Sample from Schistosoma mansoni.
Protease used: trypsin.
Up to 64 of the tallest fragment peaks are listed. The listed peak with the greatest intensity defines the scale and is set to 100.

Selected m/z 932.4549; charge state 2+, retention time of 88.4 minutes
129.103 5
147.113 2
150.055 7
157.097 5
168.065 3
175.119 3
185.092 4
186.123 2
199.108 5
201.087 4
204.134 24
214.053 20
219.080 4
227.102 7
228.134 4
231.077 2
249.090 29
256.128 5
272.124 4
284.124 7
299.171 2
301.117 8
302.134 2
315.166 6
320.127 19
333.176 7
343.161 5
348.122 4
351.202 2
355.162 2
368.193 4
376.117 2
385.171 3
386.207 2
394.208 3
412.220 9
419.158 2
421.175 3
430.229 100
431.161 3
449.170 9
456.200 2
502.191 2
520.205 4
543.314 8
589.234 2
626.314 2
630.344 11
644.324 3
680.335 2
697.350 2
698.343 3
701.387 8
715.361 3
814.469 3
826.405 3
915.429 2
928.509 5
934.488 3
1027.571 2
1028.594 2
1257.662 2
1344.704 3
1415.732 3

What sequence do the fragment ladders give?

From precursor m/z 932.4549 and charge 2+, the neutral mass comes to 1862.895 Da.

Reading the y ions from the C-terminus, with water plus a proton (19.018) as the start:
y1 147.113: +128.095 = K
y2 204.134: +57.021 = G
y3 333.176: +129.042 = E
y4 430.229: +97.053 = P
y5 543.314: +113.085 = L/I
y6 630.344: +87.030 = S
y7 701.387: +71.043 = A
y8 814.469: +113.082 = L/I
y9 928.509: +114.040 = N
y10 1027.571: +99.062 = V
y12 1257.662: +230.091 = perhaps E + T, or M + V (order unknown)
y13 1344.704: +87.042 = S
y14 1415.732: +71.028 = A
MH+ - last y ion: 448.17 = an unread stretch

b series, read from the N-terminus, starting from a proton (1.007):
b2 249.090: +248.083 = perhaps M(+15.99) + T (order unknown)
b3 320.127: +71.037 = A
b4 449.170: +129.043 = E
b5 520.205: +71.035 = A

From these steps alone: {248.083}AEAS{230.091}VNLASLPEGK. L is written for L/I.

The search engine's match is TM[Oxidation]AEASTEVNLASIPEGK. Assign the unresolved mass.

The gap of 248.083 is TM[Oxidation], calculated 248.083.
The gap of 230.091 is TE, calculated 230.090.
The whole peptide comes to 1862.893 Da, against 1862.895 measured.

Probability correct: 0.99
Peak assignments: 147.113 [y(1)] | 204.134 [y(2)] | 333.176 [y(3)] | 430.229 [y(4)] | 543.314 [y(5)] | 630.344 [y(6)] | 701.387 [y(7)] | 814.469 [y(8)] | 928.509 [y(9)] | 1027.571 [y(10)] | 1257.662 [y(12)] | 1344.704 [y(13)] | 1415.732 [y(14)] | 249.090 [b(2)] | 320.127 [b(3)] | 449.170 [b(4)] | 520.205 [b(5)] | 129.103 [y(1)-H2O] | 186.123 [y(2)-H2O] | 315.166 [y(3)-H2O] | 412.220 [y(4)-H2O] | 185.092 [b(2)-CH4SO] | 231.077 [b(2)-H2O] | 256.128 [b(3)-CH4SO] | 385.171 [b(4)-CH4SO] | 431.161 [b(4)-H2O] | 502.191 [b(5)-H2O] | 589.234 [b(6)-H2O] | 421.175 [a(4)] | 199.108 [internal PE-CO] | 201.087 [internal AE] | 219.080 [internal M[Oxidation]A] | 227.102 [internal PE] | 228.134 [internal NL] | 272.124 [internal AEA] | 284.124 [internal PEG] | 299.171 [internal NLA] | 343.161 [internal EVN] | 348.122 [internal M[Oxidation]AE] | 419.158 [internal M[Oxidation]AEA]